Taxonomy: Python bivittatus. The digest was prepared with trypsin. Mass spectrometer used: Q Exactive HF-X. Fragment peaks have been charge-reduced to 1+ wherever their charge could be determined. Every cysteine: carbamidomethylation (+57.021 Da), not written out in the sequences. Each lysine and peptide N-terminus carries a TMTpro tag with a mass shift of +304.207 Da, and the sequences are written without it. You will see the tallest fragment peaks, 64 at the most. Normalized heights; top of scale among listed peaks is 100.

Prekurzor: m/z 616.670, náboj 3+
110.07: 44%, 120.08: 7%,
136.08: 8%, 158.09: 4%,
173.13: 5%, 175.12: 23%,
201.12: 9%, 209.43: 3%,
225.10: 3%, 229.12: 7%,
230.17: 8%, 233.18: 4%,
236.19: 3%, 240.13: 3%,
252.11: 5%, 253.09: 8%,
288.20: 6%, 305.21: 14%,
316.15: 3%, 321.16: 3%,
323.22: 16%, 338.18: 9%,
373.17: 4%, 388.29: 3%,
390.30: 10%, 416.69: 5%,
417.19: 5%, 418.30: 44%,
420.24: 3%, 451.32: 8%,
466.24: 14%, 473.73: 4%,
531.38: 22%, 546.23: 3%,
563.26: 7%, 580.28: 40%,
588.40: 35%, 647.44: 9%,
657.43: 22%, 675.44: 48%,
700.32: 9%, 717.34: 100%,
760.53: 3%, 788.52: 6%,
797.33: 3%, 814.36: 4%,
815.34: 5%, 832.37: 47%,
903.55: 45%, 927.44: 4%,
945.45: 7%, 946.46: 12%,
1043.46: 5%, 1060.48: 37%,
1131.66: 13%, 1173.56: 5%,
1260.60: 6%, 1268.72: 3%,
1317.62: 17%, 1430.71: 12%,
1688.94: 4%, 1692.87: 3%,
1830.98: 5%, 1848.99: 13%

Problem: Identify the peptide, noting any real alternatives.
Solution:
1. LLGSLDIDHNQYR, probability 99%

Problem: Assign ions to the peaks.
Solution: {"y5": 717.34, "b4": 675.44, "y6": 832.37, "b6": 903.55, "immonium H": 110.07, "b1": 418.30, "y4": 580.28, "y8": 1060.48, "b3": 588.40, "y1": 175.12, "b2": 531.38, "b4-H2O": 657.43, "y11": 1317.62, "cleaved tag": 305.21, "y3": 466.24, "b8": 1131.66, "y12": 1430.71, "a1": 390.30, "y5-NH3": 700.32, "a4": 647.44, "SL internal": 201.12, "y2": 338.18, "immonium Y": 136.08, "DH internal": 253.09, "y7": 945.45, "y4-NH3": 563.26, "LD internal": 229.12, "b5": 788.52, "y10": 1260.60, "y8-NH3": 1043.46, "y6-NH3": 815.34, "HN internal": 252.11, "y6++ isotope": 417.19, "y9": 1173.56, "y6++": 416.69, "SL-CO internal": 173.13, "y1-NH3": 158.09, "y7-H2O": 927.44, "y6-H2O": 814.36, "GSLD internal": 373.17, "DH-CO internal": 225.10, "SLD internal": 316.15, "b9": 1268.72, "y2-NH3": 321.16, "a5": 760.53}

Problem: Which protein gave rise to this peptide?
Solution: Myosin heavy chain, cardiac muscle isoform isoform X3 (LOC103050634, A0A9F2QWV4), residues 835 to 847.

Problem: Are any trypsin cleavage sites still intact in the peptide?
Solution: Zero missed sites.